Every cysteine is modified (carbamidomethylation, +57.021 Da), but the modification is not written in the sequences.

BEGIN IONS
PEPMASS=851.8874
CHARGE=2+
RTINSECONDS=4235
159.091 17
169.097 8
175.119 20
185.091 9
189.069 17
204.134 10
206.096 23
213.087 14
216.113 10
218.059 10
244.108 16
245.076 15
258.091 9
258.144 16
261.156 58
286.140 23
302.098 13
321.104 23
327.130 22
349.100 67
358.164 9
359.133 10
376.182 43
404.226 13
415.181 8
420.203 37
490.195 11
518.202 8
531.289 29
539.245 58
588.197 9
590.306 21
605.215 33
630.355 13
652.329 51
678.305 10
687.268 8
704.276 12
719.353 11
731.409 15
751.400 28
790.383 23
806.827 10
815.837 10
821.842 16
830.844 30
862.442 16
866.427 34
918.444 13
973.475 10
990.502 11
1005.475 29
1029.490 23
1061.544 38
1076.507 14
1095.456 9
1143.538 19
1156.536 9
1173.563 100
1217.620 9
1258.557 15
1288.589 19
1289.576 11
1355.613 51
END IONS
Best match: DGLEDPASQAEWTQR
Conf.: 0.99
Modifications: none
Molecular formula: C71H107N21O28
Monoisotopic mass: 1701.7594 Da
Mass error: +0.5 ppm
Explained intensity: 26%
Assignments:
159.091,imm(W)
175.119,y1
258.144,a3
286.140,b3
358.164,int. LED
404.226,y3
415.181,b4
590.306,y4
719.353,y5
790.383,y6
918.444,y7
1005.475,y8
1076.507,y9
1095.456,b11-H2O
1156.536,y10-NH3
1173.563,y10
1288.589,y11

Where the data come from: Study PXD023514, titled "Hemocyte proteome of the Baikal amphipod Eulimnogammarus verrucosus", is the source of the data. Sample details: organism: Eulimnogammarus verrucosus; material: hemocytes. Protein digestion was performed with trypsin. Instrument of acquisition: Q Exactive.